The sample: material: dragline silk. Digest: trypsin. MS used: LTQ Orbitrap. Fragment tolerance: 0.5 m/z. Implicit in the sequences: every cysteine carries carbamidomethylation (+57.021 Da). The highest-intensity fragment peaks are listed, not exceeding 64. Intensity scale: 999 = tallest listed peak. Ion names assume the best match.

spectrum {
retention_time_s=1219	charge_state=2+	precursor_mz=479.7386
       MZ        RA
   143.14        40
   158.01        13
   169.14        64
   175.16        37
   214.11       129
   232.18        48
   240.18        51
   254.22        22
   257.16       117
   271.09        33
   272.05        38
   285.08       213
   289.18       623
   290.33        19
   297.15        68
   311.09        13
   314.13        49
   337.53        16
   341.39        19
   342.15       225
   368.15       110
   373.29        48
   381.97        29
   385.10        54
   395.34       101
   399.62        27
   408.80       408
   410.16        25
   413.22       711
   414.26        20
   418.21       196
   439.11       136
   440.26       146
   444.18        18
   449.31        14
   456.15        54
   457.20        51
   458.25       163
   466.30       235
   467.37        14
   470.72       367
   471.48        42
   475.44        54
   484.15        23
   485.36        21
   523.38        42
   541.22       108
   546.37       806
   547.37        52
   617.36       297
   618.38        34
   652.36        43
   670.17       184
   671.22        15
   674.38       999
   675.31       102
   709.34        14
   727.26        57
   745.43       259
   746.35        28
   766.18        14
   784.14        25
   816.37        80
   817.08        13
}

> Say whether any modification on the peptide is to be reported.
No, nothing to report.

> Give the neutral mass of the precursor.
957.463 Da. Working: subtract the proton mass 1.00728 from the m/z, then multiply by 2.

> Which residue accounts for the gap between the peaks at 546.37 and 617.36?
The gap is 70.99, which matches alanine (A), residue mass 71.04.

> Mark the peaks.
- b2, 143.14
- y1, 175.16
- b3, 214.11
- y2, 232.18
- a4, 257.16
- y3-H2O, 271.09
- y3-NH3, 272.05
- b4, 285.08
- y3, 289.18
- a5, 314.13
- b5, 342.15
- y9^2+, 373.29
- y10^2+, 408.80
- b6, 413.22
- b6 isotope, 414.26
- y4, 418.21
- y5-NH3, 458.25
- b7-H2O, 466.30
- b7-H2O isotope, 467.37
- p-H2O^2+, 470.72
- b7, 484.15
- b8-H2O, 523.38
- b8, 541.22
- y6, 546.37
- y6 isotope, 547.37
- y7, 617.36
- y7 isotope, 618.38
- b9-H2O, 652.36
- y8, 674.38
- y8 isotope, 675.31
- b10-H2O, 709.34
- y9, 745.43
- y9 isotope, 746.35
- y10, 816.37

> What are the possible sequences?
AAAAGAAGEGGR (secure)

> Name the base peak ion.
m/z 674.38 is labelled y8, which refers to the last 8 residues (GAAGEGGR), charge 1+.

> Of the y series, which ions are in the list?
y1, y2, y3, y4, y6, y7, y8, y9 and y10.